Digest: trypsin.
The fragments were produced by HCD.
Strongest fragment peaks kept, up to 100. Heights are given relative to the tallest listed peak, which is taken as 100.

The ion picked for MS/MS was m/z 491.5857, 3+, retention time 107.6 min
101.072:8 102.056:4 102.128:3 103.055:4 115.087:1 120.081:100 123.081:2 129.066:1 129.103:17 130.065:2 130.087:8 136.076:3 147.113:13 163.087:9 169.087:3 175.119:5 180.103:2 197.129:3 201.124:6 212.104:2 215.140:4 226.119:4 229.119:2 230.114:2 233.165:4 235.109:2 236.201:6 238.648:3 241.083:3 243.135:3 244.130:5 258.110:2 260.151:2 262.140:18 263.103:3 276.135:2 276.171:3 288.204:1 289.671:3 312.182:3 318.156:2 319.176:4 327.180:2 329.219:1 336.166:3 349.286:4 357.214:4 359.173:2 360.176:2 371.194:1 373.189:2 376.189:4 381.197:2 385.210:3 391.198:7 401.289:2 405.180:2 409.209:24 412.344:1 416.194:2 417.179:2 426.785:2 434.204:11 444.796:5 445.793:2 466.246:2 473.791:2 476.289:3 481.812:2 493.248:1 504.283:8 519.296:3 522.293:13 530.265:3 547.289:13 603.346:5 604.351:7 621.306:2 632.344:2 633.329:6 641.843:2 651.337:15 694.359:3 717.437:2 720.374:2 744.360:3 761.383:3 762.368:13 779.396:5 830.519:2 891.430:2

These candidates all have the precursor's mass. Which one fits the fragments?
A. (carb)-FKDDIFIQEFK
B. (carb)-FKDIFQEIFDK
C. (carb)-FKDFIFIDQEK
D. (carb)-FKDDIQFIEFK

(carb)-FKDIFQEIFDK, listed as B.

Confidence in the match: 0.99
Peak labels: y(1) at 147.113, y(2) at 262.140, y(3) at 409.209, y(4) at 522.293, y(5) at 651.337, y(6) at 779.396, y(10)^2 at 641.843, b(2) at 319.176, b(3) at 434.204, b(4) at 547.289, b(5) at 694.359, y(1)-18 at 129.103, y(1)-17 at 130.087, y(2)-18 at 244.130, y(3)-18 at 391.198, y(4)-18 at 504.283, y(5)-18 at 633.329, y(6)-18 at 761.383, y(6)-17 at 762.368, y(6)-18^2 at 381.197, b(3)-18 at 416.194, b(3)-17 at 417.179, b(4)-17 at 530.265, a(1) at 163.087, a(4) at 519.296, DI-28 internal at 201.124, EI-28 internal at 215.140, DI internal at 229.119, QE-28 internal at 230.114, FD-28 internal at 235.109, EI internal at 243.135, QE internal at 258.110, FD internal at 263.103, FQ internal at 276.135, KDI internal at 357.214, QEI internal at 371.194, DIF internal at 376.189, FQE internal at 405.180, Imm-Q at 101.072, Imm-E at 102.056, Imm-F at 120.081